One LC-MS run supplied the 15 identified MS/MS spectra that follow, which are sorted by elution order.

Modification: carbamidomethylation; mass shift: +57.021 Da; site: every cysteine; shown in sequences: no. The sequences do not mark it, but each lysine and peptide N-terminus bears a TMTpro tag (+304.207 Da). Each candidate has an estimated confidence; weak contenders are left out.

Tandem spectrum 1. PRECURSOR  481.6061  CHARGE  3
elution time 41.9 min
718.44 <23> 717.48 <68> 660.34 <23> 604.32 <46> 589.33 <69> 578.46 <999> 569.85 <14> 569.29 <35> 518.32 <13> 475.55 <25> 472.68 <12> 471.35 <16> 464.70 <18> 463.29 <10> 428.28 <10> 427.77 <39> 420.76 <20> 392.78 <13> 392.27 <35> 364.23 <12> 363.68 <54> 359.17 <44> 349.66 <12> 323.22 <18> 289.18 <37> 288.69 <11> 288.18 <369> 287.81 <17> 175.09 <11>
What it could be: {"AAAAHGGTVDLR": "99%"}
Formula: C55[13C]7H104N18[15N]2O19 | Bond coverage: 5 of 11 | Observed mass: 1441.796 Da | Order not fixed by the main ion series: A1-A4, T8-D10, L11-R12
Peak labels:
mz,ion
288.18,y2
359.17,y7^2+
363.68,b5^2+
392.27,b6^2+
420.76,b7^2+
427.77,y8^2+
475.55,prec-H2O^3+
569.29,b10-H2O^2+
578.46,b10^2+
589.33,b4
660.34,y6
717.48,y7
718.44,y7 M+1

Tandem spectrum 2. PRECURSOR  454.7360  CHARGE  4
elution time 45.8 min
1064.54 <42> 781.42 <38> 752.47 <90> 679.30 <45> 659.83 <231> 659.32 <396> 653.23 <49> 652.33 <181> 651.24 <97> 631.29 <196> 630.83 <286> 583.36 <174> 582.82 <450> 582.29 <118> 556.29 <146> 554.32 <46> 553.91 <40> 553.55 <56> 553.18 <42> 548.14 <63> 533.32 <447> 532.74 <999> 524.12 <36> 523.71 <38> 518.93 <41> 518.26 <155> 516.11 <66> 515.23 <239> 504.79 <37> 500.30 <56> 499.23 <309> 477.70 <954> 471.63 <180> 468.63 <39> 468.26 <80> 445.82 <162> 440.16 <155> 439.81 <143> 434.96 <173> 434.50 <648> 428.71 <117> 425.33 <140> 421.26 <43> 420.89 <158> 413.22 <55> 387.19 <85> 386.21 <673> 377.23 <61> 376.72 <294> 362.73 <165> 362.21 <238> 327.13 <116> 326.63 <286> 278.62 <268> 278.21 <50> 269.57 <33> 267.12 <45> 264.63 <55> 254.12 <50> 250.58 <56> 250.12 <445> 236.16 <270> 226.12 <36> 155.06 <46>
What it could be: {"GHGPVPWEHEPNR": "99%"}
Formula: C75[13C]7H119N23[15N]2O22 | Bond coverage: 10 of 12 | Observed mass: 1814.915 Da | Order not fixed by the main ion series: P11-R13
Peak labels:
mz,ion
250.12,b2^2+
278.62,b3^2+
326.63,y5^2+
362.21,b1
376.72,b5^2+
386.21,y3
387.19,y3 M+1
420.89,y10^3+
425.33,b6^2+
434.50,b9^3+
440.16,y11^3+
477.70,b10^3+
499.23,b2
500.30,b2 M+1
515.23,y4
516.11,y4 M+1
518.26,b7^2+
523.71,y8-H2O^2+
532.74,y8^2+
556.29,b3
582.29,y9^2+
630.83,y10^2+
651.24,b9^2+
652.33,y5
659.32,y11^2+
752.47,b5
781.42,y6
1064.54,y8

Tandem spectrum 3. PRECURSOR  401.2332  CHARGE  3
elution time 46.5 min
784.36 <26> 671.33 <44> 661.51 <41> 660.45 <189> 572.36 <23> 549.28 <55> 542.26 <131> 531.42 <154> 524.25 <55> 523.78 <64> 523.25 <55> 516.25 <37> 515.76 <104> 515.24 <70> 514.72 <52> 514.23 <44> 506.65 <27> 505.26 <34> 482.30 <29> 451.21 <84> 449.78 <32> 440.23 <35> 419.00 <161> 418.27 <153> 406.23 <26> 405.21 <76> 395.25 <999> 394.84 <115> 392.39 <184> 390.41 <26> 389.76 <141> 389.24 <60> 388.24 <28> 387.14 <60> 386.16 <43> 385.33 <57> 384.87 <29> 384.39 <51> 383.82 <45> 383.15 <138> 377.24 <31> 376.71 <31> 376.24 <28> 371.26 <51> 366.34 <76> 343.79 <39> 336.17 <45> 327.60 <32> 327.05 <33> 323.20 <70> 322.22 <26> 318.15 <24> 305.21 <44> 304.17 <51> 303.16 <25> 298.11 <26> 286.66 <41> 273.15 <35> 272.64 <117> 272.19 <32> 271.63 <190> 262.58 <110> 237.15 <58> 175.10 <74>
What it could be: {"ILEHTER": "99%"}
Formula: C46[13C]7H89N13[15N]2O16 | Bond coverage: 6 of 6 | Observed mass: 1200.678 Da | Order not fixed by the main ion series: none
Peak labels:
mz,ion
175.10,y1
262.58,y4-H2O^2+ or y6^3+
271.63,y4^2+
304.17,y2
336.17,y5^2+
395.25,prec-H2O^3+
405.21,y3
406.23,y3 M+1
418.27,b1
449.78,b5^2+
531.42,b2
542.26,y4
660.45,b3
661.51,b3 M+1
671.33,y5
784.36,y6

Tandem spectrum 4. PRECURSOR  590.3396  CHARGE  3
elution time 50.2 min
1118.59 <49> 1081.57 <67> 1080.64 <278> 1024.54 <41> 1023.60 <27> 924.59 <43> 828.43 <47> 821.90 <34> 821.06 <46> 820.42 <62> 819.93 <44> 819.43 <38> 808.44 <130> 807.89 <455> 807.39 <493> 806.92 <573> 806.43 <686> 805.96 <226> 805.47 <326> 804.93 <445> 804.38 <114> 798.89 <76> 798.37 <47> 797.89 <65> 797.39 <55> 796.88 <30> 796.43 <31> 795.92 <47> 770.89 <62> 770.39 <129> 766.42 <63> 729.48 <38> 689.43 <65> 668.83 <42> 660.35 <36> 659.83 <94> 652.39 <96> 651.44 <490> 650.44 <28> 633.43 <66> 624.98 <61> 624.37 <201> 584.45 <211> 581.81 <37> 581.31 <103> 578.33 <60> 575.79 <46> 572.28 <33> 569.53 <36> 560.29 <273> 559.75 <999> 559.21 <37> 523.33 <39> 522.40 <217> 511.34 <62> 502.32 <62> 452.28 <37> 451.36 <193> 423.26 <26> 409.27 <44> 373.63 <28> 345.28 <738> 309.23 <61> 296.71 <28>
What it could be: {"RLDGVGTDEAK": "99%"}
Formula: C63[13C]14H131N17[15N]4O25 | Bond coverage: 7 of 10 | Observed mass: 1767.997 Da | Order not fixed by the main ion series: R1-D3, G6-T7
Peak labels:
mz,ion
345.28,b3^2+
423.26,b5^2+
451.36,y1
452.28,y1 M+1
502.32,b7^2+
522.40,y2
523.33,y2 M+1
559.75,b8^2+
584.45,prec-H2O^3+
624.37,b9^2+
633.43,y3-H2O
651.44,y3
652.39,y3 M+1
659.83,b10^2+
689.43,b3
729.48,b4-NH3
766.42,y4
924.59,y6
1023.60,y7
1080.64,y8
1081.57,y8 M+1
1118.59,b8

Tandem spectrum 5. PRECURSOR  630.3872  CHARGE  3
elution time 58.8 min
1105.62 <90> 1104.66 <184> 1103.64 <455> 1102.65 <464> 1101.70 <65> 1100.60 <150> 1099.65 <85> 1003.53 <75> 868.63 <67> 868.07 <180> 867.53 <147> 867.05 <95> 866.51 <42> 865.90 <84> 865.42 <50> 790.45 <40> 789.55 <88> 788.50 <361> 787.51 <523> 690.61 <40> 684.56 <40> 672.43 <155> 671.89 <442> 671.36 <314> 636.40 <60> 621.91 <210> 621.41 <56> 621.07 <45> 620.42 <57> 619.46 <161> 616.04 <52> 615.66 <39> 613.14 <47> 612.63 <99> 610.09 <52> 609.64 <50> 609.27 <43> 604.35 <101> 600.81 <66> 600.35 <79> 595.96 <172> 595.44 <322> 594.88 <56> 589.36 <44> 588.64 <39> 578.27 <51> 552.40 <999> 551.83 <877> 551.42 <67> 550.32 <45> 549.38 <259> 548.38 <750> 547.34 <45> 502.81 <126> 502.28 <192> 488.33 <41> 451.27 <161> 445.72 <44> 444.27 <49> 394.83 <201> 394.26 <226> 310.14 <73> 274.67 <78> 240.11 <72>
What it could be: {"RSENVLVPAAPK": "99%"}
Formula: C72[13C]14H147N19[15N]4O23 | Bond coverage: 6 of 11 | Observed mass: 1888.140 Da | Order not fixed by the main ion series: R1-V5, A10-P11
Peak labels:
mz,ion
394.26,y5^2+
445.72,b5^2+
451.27,y1
502.28,b6^2+
548.38,y2 or b2
551.83,b7^2+
600.35,b8^2+
619.46,y3
620.42,y3 M+1
671.36,b10^2+ or y10^2+
787.51,y5
1003.53,b6
1102.65,b7

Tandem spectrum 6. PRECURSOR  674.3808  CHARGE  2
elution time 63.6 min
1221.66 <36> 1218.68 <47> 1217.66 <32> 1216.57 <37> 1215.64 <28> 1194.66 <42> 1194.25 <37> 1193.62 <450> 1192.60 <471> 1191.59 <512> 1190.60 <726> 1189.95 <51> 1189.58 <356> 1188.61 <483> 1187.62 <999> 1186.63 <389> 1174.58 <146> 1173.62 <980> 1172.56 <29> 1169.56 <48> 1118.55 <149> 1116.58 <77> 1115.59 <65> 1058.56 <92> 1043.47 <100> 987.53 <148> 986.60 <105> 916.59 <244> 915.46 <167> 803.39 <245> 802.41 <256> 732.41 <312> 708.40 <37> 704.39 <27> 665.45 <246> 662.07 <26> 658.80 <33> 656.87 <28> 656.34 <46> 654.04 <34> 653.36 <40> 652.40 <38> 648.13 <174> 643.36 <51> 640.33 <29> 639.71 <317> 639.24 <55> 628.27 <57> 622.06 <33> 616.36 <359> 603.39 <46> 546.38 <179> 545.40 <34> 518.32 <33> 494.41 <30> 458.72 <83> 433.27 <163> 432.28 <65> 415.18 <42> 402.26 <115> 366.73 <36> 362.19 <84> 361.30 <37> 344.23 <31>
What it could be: {"GALGEALAADR": "99%"}
Formula: C51[13C]7H99N15[15N]2O19 | Bond coverage: 10 of 10 | Observed mass: 1346.747 Da | Order not fixed by the main ion series: none
Peak labels:
mz,ion
344.23,y3-NH3
361.30,y3
362.19,b1
432.28,y4
433.27,b2
458.72,y9^2+
518.32,a3
545.40,y5
546.38,b3
603.39,b4
616.36,y6
665.45,prec-H2O^2+
704.39,a5
732.41,b5
802.41,y8
915.46,y9
916.59,b7
986.60,y10
987.53,b8
1058.56,b9
1173.62,b10
1174.58,b10 M+1

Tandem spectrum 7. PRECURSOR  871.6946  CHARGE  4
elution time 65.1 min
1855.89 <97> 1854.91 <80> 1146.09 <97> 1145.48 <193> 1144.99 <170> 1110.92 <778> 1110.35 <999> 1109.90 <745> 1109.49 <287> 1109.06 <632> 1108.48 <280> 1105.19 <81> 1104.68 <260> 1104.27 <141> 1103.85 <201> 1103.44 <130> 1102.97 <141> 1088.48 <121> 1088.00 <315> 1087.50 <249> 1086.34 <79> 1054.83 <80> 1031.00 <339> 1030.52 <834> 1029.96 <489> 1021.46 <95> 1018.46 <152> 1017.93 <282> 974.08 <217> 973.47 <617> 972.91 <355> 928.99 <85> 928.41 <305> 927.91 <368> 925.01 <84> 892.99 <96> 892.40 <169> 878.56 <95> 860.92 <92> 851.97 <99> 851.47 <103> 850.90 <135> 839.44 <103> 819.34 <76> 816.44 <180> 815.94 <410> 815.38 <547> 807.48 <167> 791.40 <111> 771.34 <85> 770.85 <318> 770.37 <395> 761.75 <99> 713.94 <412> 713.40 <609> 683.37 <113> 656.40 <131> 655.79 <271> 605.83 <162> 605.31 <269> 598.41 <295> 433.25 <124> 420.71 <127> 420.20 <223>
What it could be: {"QGTGKDDDNPFAPPPEGTPDRPWQPR": "90%"}
Formula: C141[13C]14H233N39[15N]4O48 | Bond coverage: 12 of 25 | Observed mass: 3482.749 Da | Order not fixed by the main ion series: G2-D6, P13-E16, G17-D20, P22-P25
Peak labels:
mz,ion
420.20,y6^2+
433.25,b1
598.41,b6^2+
605.31,y10^2+
655.79,b7^2+
683.37,y5
713.40,b8^2+
770.37,b9^2+
815.38,y14^2+
819.34,b10^2+
839.44,y6
850.90,y15^2+
892.40,b11^2+
927.91,b12^2+
973.47,y17^2+
1017.93,y25^3+
1029.96,y18^2+
1088.00,y19^2+
1104.27,b25^3+
1145.48,y20^2+
1854.91,b12
1855.89,b12 M+1

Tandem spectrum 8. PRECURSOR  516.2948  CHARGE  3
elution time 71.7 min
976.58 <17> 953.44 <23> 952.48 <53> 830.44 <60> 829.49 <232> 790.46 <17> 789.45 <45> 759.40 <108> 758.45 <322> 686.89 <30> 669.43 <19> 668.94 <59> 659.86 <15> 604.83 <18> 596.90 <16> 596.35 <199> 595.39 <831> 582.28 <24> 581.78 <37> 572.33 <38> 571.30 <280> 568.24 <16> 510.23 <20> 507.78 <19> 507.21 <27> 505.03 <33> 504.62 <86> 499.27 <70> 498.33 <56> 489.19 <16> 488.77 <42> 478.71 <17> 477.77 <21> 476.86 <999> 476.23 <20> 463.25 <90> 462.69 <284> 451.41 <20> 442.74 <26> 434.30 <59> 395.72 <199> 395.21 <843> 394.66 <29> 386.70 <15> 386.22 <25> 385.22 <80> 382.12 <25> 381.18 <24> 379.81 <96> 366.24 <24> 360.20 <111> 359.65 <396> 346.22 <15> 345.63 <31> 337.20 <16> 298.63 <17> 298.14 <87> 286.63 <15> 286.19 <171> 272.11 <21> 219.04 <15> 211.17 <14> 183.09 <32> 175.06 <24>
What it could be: {"EHFAYPLPIR": "99%"}
Formula: C68[13C]7H112N16[15N]2O17 | Bond coverage: 8 of 9 | Observed mass: 1545.863 Da | Order not fixed by the main ion series: P8-I9
Peak labels:
mz,ion
175.06,y1
286.19,b2^2+
298.14,y5^2+
359.65,b3^2+
379.81,y6^2+
385.22,y3
386.22,y3 M+1
395.21,b4^2+
434.30,b1
476.86,b5^2+
488.77,y8^2+
498.33,y4
571.30,b2
572.33,b2 M+1
581.78,b7^2+
595.39,y5
596.35,y5 M+1
686.89,b9^2+
758.45,y6
759.40,y6 M+1
789.45,b4
790.46,b4 M+1
829.49,y7
830.44,y7 M+1
952.48,b5
953.44,b5 M+1
976.58,y8

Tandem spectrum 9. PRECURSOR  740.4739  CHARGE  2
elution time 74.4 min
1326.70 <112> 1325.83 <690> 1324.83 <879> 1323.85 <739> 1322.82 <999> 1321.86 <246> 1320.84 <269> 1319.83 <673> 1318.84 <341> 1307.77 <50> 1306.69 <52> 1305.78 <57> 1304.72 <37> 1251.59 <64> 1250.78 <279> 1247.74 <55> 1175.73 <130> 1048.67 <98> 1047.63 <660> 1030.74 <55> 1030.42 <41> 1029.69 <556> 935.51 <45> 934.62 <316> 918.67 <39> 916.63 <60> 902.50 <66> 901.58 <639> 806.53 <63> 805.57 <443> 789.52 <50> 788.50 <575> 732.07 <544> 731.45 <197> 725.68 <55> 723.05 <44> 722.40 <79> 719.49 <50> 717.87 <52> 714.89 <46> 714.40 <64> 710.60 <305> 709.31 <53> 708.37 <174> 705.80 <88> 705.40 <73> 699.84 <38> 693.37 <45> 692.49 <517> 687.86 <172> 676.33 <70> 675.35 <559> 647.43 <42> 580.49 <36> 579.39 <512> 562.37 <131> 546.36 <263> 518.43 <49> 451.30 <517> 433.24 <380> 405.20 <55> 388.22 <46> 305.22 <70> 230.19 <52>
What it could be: {"QLELLQK": "99%"}
Formula: C55[13C]14H120N12[15N]4O18 | Bond coverage: 6 of 6 | Observed mass: 1478.933 Da | Order not fixed by the main ion series: none
Peak labels:
mz,ion
405.20,a1
433.24,b1
451.30,y1
518.43,a2
546.36,b2
562.37,y2-NH3
579.39,y2
580.49,y2 M+1
647.43,a3
675.35,b3
676.33,b3 M+1
692.49,y3
693.37,y3 M+1
731.45,prec-H2O^2+
788.50,b4
789.52,b4 M+1
805.57,y4
806.53,y4 M+1
901.58,b5
902.50,b5 M+1
916.63,y5-H2O
934.62,y5
935.51,y5 M+1
1029.69,b6
1047.63,y6
1048.67,y6 M+1

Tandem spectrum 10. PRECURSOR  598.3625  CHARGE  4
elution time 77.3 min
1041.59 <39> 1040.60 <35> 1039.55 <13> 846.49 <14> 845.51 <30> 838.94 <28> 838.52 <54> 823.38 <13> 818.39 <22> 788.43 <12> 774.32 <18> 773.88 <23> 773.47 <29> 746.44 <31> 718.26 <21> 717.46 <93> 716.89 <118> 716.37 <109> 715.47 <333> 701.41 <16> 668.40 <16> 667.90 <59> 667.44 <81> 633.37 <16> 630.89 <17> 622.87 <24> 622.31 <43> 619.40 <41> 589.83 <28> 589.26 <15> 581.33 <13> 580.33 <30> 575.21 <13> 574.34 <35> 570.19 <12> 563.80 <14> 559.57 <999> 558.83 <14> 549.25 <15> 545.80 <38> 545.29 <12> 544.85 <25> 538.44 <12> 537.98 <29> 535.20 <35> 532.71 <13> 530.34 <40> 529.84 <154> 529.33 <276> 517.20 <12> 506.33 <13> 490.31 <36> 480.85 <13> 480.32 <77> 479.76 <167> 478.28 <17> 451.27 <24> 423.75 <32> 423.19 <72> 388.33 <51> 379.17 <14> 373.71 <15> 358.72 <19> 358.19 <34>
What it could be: {"ADAAIVLVEGKPTGVVSR": "90%"}
Formula: C94[13C]14H186N24[15N]4O31 | Bond coverage: 5 of 17 | Observed mass: 2389.421 Da | Order not fixed by the main ion series: A1-I5, E9-K11, P12-R18
Peak labels:
mz,ion
479.76,b7^2+
529.33,b8^2+
667.44,y10^2+
715.47,y7
716.37,y7 M+1
716.89,y11^2+
746.44,b5
773.47,y12^2+
838.52,b11^2+
845.51,b6
846.49,b6 M+1

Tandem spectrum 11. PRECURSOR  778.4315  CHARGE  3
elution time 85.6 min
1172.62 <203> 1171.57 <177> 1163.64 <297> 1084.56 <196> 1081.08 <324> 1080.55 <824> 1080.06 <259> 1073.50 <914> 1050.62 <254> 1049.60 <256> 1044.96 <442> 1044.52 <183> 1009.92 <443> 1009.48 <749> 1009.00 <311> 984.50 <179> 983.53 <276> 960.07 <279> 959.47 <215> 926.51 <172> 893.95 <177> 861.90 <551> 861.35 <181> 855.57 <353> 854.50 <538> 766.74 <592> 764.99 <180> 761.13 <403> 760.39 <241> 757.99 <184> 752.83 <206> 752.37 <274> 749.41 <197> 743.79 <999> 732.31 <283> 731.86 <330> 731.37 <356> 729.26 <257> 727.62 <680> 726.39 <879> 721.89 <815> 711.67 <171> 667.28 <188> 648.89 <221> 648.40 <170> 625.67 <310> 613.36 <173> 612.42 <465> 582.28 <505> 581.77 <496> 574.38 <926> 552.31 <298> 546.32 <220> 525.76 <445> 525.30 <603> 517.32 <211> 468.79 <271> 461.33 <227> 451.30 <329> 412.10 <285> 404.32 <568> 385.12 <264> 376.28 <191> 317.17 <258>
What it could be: {"SGLNM[Oxidation]LILSTEQNPVVAAR": "90%"}
Formula: C94[13C]7H174N26[15N]2O32S | Bond coverage: 11 of 18 | Observed mass: 2332.273 Da | Order not fixed by the main ion series: S1-I7, P14-V15
Peak labels:
mz,ion
317.17,y3
612.42,y6
613.36,y6 M+1
625.67,b9^2+
648.40,a4
726.39,y7
731.37,b11-H2O^2+
854.50,y8
855.57,y8 M+1
861.90,b13^2+
959.47,b15^2+
983.53,y9
984.50,y9 M+1
1009.48,b16^2+
1044.96,b17^2+
1049.60,b7
1080.55,b18^2+
1084.56,y10
1171.57,y11

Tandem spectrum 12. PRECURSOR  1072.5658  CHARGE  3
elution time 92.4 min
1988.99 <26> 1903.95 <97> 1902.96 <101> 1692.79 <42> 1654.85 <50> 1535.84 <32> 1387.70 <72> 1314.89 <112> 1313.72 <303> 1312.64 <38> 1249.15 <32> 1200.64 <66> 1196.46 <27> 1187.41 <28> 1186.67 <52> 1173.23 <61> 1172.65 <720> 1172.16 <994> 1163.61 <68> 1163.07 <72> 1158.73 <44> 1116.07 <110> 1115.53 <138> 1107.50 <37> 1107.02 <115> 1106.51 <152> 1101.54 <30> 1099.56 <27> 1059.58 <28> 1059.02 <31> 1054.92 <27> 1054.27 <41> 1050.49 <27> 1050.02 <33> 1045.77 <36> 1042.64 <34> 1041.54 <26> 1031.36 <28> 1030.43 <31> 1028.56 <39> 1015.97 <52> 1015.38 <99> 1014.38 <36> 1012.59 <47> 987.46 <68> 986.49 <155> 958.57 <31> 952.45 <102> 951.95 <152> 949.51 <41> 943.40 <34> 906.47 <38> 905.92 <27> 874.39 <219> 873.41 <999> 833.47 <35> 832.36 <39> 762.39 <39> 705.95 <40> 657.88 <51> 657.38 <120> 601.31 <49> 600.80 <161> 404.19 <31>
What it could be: {"VTHTATLGDIPLGTFSNSLLPGTVDNDR": "90%"}
Formula: C134[13C]7H228N36[15N]2O47 | Bond coverage: 12 of 27 | Observed mass: 3214.676 Da | Order not fixed by the main ion series: V1-L7, G8-D9, G13-F15, P21-G22, T23-R28
Peak labels:
mz,ion
600.80,b9^2+
657.38,b10^2+
705.95,b11^2+
762.39,b12^2+
873.41,y8
874.39,y8 M+1
949.51,b16-H2O^2+
951.95,y18^2+
958.57,b16^2+
986.49,y9
987.46,y9 M+1
1015.38,b17^2+
1028.56,b7
1050.02,b18-H2O^2+
1059.02,b18^2+
1099.56,y10
1106.51,b19-H2O^2+
1115.53,b19^2+
1172.16,b20^2+
1186.67,y11
1200.64,b9
1249.15,b22^2+
1313.72,b10
1314.89,b10 M+1
1387.70,y13
1692.79,y16
1902.96,y18
1903.95,y18 M+1

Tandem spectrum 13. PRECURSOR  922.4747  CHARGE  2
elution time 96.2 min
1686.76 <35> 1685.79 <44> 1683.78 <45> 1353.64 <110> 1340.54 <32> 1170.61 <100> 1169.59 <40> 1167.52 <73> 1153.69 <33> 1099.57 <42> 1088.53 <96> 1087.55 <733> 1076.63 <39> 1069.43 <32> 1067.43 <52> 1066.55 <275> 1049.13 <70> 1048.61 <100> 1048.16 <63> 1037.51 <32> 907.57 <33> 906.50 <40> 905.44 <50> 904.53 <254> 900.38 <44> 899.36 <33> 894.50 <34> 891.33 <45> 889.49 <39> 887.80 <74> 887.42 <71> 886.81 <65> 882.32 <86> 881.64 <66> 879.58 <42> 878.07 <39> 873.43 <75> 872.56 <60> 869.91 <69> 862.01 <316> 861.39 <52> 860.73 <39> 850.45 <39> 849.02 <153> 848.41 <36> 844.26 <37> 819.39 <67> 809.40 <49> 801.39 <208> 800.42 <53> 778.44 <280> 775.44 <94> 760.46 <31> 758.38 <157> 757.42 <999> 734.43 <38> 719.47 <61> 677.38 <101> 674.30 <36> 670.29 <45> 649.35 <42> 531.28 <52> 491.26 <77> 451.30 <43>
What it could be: {"WWTPPDPELGWR": "99%"}
Formula: C83[13C]7H123N19[15N]2O21 | Bond coverage: 6 of 11 | Observed mass: 1842.935 Da | Order not fixed by the main ion series: P7-E8, L9-R12
Peak labels:
mz,ion
491.26,b1
531.28,y4
649.35,a2
677.38,b2
757.42,y6
758.38,y6 M+1
760.46,b3-H2O
778.44,b3
872.56,y7
1048.61,y9-H2O
1066.55,y9
1067.43,y9 M+1
1087.55,b6
1088.53,b6 M+1
1167.52,y10
1353.64,y11

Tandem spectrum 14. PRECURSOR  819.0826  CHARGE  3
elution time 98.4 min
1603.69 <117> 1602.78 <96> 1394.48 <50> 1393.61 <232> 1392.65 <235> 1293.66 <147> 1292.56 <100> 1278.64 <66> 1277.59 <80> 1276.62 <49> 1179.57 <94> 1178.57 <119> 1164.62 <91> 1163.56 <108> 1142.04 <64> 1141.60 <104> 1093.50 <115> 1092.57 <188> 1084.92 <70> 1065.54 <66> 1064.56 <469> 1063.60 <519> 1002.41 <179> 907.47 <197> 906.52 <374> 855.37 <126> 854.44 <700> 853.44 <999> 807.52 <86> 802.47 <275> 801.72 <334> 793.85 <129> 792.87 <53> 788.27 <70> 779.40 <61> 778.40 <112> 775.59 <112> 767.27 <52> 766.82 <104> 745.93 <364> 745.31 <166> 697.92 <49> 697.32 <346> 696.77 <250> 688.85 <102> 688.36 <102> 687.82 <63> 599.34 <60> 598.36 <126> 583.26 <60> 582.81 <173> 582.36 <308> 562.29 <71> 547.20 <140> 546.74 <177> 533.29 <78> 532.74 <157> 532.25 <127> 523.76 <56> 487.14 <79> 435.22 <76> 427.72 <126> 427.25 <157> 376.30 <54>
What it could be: {"AWSEQWANDPLPGTYFLR": "99%"}
Formula: C109[13C]7H164N26[15N]2O31 | Bond coverage: 12 of 17 | Observed mass: 2454.226 Da | Order not fixed by the main ion series: S3-E4, P12-T14, F16-R18
Peak labels:
mz,ion
376.30,b1
427.25,y7^2+
435.22,y3
532.74,y9^2+
546.74,b6^2+
562.29,b2
582.36,b7^2+
598.36,y4
599.34,y4 M+1
687.82,b9-H2O^2+
697.32,b9^2+
745.31,b10^2+
775.59,y13^2+
778.40,b4
779.40,b4 M+1
792.87,b11-H2O^2+
801.72,b11^2+
853.44,y7
854.44,y7 M+1
906.52,b5
907.47,b5 M+1
1063.60,y9
1092.57,b6
1093.50,b6 M+1
1163.56,b7
1164.62,b7 M+1
1178.57,y10
1179.57,y10 M+1
1277.59,b8
1278.64,b8 M+1
1292.56,y11
1392.65,b9
1393.61,b9 M+1
1602.78,b11
1603.69,b11 M+1

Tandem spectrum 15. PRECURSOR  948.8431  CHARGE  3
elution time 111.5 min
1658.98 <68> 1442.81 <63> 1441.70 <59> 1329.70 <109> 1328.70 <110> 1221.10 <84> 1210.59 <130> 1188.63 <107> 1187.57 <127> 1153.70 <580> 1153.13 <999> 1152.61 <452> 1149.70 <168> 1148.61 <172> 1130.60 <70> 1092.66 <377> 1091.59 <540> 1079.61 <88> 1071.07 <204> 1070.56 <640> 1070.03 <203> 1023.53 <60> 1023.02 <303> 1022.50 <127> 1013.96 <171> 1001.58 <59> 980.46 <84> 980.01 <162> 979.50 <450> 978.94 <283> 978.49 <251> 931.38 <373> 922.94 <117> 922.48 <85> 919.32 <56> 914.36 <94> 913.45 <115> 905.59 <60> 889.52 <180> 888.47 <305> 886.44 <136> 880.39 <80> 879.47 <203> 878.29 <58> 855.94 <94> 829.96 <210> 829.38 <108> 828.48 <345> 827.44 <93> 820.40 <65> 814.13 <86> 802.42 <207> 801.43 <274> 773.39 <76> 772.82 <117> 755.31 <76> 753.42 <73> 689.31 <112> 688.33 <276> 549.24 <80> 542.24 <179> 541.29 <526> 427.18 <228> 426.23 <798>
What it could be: {"ENM[Oxidation]LAVLGPGELIGELSLFDPGPR": "99%"}
Formula: C121[13C]7H207N29[15N]2O39S | Bond coverage: 12 of 23 | Observed mass: 2843.507 Da | Order not fixed by the main ion series: E1-A5, P9-L12, G14-E15, P21-R24
Peak labels:
mz,ion
426.23,y4
427.18,y4 M+1
541.29,y5
542.24,y5 M+1
688.33,y6
689.31,y6 M+1
772.82,b12^2+
801.43,y7
820.40,b13-H2O^2+
829.96,b13^2+
879.47,b5
880.39,b5 M+1
888.47,y8
889.52,y8 M+1
913.45,b15-H2O^2+
922.94,b15^2+
978.49,b6
979.50,b16^2+
1001.58,y9
1023.02,b17^2+
1070.03,b18-H2O^2+
1091.59,b7
1092.66,b7 M+1
1148.61,b8
1152.61,b19^2+
1187.57,y11
1188.63,y11 M+1
1210.59,b20^2+

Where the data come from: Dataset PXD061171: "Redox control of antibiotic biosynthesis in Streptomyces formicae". This one is from Streptomyces formicae. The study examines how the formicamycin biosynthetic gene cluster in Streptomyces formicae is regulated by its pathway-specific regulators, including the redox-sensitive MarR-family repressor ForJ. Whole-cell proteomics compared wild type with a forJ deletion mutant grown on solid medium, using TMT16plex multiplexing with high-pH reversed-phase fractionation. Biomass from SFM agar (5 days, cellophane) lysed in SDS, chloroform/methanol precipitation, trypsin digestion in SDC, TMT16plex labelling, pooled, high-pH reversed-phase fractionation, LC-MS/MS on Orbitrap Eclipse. Sample details: material: whole-cell biomass; medium: SFM agar; time: 5 days growth. For digestion, trypsin was used. Fragmentation was carried out by CID, with Orbitrap Eclipse as the instrument. Low-resolution MS/MS; allow 0.5 m/z on fragment masses.